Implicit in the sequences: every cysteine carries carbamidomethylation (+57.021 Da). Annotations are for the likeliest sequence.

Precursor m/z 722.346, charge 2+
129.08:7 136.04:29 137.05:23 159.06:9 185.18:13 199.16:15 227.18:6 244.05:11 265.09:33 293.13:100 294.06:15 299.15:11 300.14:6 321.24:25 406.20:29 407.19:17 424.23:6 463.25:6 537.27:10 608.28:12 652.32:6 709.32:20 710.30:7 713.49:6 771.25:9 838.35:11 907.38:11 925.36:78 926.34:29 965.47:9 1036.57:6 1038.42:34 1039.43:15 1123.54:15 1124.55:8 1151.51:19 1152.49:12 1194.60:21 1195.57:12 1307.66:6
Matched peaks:
| m/z | ion |
|---|---|
| 407.19 | y3 |
| 608.28 | y6 |
| 709.32 | y7 |
| 838.35 | y8 |
| 925.36 | y9 |
| 463.25 | y9²⁺ |
| 1038.42 | y10 |
| 1151.51 | y11 |
| 293.13 | b2 |
| 406.20 | b3 |
| 907.38 | y9-H2O |
| 265.09 | a2 |
| 713.49 | prec-H2O²⁺ |
| 710.30 | y7+i |
| 926.34 | y9+i |
| 1039.43 | y10+i |
| 1152.49 | y11+i |
Peptide call: YELISETGGSHDK[Label:13C(6)15N(2)] [99%]
Elemental formula: C55[13C]6H94N14[15N]2O24
Calculated mass: 1442.6769 Da
Bonds covered: 7 of 12
Precursor neutral mass: 1442.677 Da
Order taken from the database: Y1-E2, G8-S10, H11-K13

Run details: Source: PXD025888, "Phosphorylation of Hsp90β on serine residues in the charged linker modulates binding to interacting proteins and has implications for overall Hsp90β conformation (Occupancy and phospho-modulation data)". The specimen is from Homo sapiens. What were the spectra measured on? Orbitrap Fusion. Fragment tolerance: 0.5 m/z.